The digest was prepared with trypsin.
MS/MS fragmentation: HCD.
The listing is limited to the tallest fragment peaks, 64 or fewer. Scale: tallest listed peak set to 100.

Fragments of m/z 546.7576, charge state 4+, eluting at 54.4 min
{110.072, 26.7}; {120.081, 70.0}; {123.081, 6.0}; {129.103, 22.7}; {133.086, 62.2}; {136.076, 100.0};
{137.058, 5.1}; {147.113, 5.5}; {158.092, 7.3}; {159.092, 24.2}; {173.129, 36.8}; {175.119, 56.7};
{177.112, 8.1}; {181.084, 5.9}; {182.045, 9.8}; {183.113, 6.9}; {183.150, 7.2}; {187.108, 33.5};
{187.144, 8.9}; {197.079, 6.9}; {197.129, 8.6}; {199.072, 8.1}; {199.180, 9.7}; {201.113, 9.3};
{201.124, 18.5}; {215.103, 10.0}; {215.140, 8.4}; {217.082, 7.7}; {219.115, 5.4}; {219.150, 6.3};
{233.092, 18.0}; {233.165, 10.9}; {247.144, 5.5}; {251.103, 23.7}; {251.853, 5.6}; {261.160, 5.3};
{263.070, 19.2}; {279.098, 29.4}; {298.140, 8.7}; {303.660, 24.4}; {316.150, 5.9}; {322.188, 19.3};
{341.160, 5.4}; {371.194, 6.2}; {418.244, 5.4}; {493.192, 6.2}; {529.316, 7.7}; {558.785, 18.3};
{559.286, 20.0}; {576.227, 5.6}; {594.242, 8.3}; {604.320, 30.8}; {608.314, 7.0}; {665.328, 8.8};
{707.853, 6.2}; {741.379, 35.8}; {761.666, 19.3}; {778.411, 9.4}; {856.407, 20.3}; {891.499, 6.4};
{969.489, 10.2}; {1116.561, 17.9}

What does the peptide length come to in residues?
The peptide has 17 residues.

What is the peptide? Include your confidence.
1. YDVDTLDM[+15.9949]VFLDHWKDR [very high, 99%]

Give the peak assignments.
{"imm(Y)": 136.076, "imm(F)": 120.081, "y1": 175.119, "y5": 741.379, "internal DV-CO": 187.108, "y4": 604.320, "b2": 279.098, "imm(H)": 110.072, "imm(W)": 159.092, "a2": 251.103, "y6": 856.407, "y8(2+) isotope": 559.286, "internal DM[+15.9949]": 263.070, "y8(2+)": 558.785, "y8": 1116.561, "internal FL-CO": 233.165, "y7": 969.489, "internal DV": 215.103, "y3-NH3(2+)": 201.113, "internal TL-CO": 187.144, "internal VDT-H2O": 298.140, "internal TL-H2O": 197.129, "internal TL": 215.140, "b5": 594.242, "internal DT-H2O": 199.072, "internal DT": 217.082, "y1-NH3": 158.092, "y9(2+)": 608.314, "internal VF-CO": 219.150, "y5(2+)": 371.194, "b4": 493.192, "internal VDT": 316.150, "b5-H2O": 576.227, "internal VF": 247.144, "y3": 418.244, "internal FL": 261.160}

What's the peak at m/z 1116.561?
m/z 1116.561 = y8; the last 8 residues (FLDHWKDR), charge 1+.

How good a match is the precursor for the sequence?
The mass error is +0.9 ppm, as the calculated m/z is 546.7571.

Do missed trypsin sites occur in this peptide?
Cleavage did not occur after K15; the total is 1.

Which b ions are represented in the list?
b2, b4 and b5.